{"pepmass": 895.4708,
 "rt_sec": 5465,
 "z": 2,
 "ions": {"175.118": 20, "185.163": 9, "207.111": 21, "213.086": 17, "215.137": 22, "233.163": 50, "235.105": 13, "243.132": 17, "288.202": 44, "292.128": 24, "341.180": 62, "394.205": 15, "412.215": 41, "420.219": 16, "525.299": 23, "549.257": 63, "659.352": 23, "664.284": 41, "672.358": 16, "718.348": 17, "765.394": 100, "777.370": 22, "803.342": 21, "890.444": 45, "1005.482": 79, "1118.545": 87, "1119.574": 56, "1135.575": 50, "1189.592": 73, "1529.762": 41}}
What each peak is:
175.118,y1 +R
420.219,y4 +TGS
549.257,y5 +E
664.284,y6 +D
777.370,y7 +I
890.444,y8 +L
1005.482,y9 +D
1118.545,y10 +I
1189.592,y11 +A
659.352,y12++ +K
1529.762,y14 +PD
765.394,y14++
672.358,b6
233.163,a2
213.086,PD internal
341.180,PDK internal
412.215,PDKA internal
525.299,PDKAI internal
Candidates, best first: {"FLPDKAIDLIDETGSR": "99%"}
Modified residues: none; Formula: C79H128N20O27; Monoisotopic mass: 1788.9258 Da; Precursor error: +0.7 ppm; Explained intensity: 73%; Cleavages seen: 11 of 15; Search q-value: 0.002; Measured neutral mass: 1788.927 Da

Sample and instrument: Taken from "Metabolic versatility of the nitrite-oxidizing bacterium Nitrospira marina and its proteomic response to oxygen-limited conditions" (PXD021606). Sampled organism(s): Nitrospira marina Nb-295. Sample details: strain: Nb-295; material: cells. Digestion enzyme: trypsin. Note that the instrument was Q Exactive.